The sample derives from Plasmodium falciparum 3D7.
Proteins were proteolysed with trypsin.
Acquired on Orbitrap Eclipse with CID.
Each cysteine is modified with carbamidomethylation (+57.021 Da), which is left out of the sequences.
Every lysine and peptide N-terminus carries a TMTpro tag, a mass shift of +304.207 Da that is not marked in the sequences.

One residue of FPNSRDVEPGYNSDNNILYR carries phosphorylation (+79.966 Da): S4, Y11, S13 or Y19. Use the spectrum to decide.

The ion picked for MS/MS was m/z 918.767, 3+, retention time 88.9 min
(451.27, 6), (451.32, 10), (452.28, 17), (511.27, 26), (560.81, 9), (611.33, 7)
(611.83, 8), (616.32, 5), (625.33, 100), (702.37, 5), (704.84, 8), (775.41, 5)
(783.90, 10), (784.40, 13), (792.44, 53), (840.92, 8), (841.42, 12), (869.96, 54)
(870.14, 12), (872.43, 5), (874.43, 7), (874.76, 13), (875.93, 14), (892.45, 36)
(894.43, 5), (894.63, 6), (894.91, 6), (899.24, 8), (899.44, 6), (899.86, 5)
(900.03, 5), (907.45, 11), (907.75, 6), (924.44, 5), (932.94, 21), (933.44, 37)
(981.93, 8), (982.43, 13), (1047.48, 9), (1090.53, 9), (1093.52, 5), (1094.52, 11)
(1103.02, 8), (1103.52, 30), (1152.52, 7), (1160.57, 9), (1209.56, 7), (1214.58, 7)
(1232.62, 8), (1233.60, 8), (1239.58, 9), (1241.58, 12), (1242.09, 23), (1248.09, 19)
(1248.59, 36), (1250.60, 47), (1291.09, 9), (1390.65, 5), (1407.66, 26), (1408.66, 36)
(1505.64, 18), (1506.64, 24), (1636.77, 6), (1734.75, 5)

On the basis of b11++ at 783.90 and b12++ at 840.92, the site that fits is S13, not Y11. Judged by y6 at 792.44, y7 at 907.45 and b14++ at 981.93, the fit is to S13 and not to Y19. S13 accounts for b6++ at 511.27, b8++ at 625.33 and y12 at 1505.64, which S4 cannot do. S13 carries the modification: FPNSRDVEPGYNS(ph)DNNILYR.

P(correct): 99%
Peak annotations: [(451.27, "y3"), (452.28, "b1"), (511.27, "b6++"), (560.81, "b7++"), (616.32, "b8-H2O++"), (625.33, "b8++"), (702.37, "b10++"), (775.41, "y6-NH3"), (783.90, "b11++"), (784.40, "b11++ M+1"), (792.44, "y6"), (840.92, "b12++"), (841.42, "b12++ M+1"), (907.45, "y7"), (932.94, "b14-H3PO4++"), (933.44, "b14-H3PO4++ M+1"), (981.93, "b14++"), (982.43, "b14++ M+1"), (1090.53, "y9-H3PO4"), (1103.02, "y19-H3PO4++"), (1103.52, "b17-H3PO4++"), (1152.52, "b17++"), (1232.62, "b8-NH3"), (1407.66, "y12-H3PO4"), (1408.66, "y12-H3PO4 M+1"), (1505.64, "y12"), (1506.64, "y12 M+1")]